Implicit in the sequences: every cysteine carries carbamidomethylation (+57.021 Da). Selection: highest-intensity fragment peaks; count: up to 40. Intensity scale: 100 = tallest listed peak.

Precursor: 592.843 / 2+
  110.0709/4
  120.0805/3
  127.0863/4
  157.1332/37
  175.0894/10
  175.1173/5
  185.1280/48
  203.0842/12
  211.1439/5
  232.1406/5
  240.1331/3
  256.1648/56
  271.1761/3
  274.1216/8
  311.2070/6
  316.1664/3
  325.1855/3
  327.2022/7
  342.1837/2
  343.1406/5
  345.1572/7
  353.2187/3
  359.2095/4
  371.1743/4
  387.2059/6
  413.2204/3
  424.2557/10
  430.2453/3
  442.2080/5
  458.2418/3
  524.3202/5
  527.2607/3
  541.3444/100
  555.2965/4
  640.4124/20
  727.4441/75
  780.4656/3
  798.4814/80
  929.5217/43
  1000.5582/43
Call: ALAMASVPVLGR
Match probability: 0.99
Elemental formula: C52H93N15O14S | Intensity explained: 88% | Order not shown by the fragments: A1-L2, P8-L10
Assigned peaks: y5 = 541.3444, y8 = 798.4814, y7 = 727.4441, b3 = 256.1648, b2 = 185.1280, y10 = 1000.5582, y9 = 929.5217, a2 = 157.1332, y6 = 640.4124, internal-AM = 203.0842, internal-AM-CO = 175.0894, internal-AMA = 274.1216, b4 = 387.2059, y1 = 175.1173, y2 = 232.1406, y5-NH3 = 524.3202, a4 = 359.2095, a5 = 430.2453, y8-H2O = 780.4656, b6-H2O = 527.2607, b5 = 458.2418, internal-LAM = 316.1664

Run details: Recorded for this sample: run type: standard. Method used for fragmentation: HCD. The sample consists of synthetic peptides.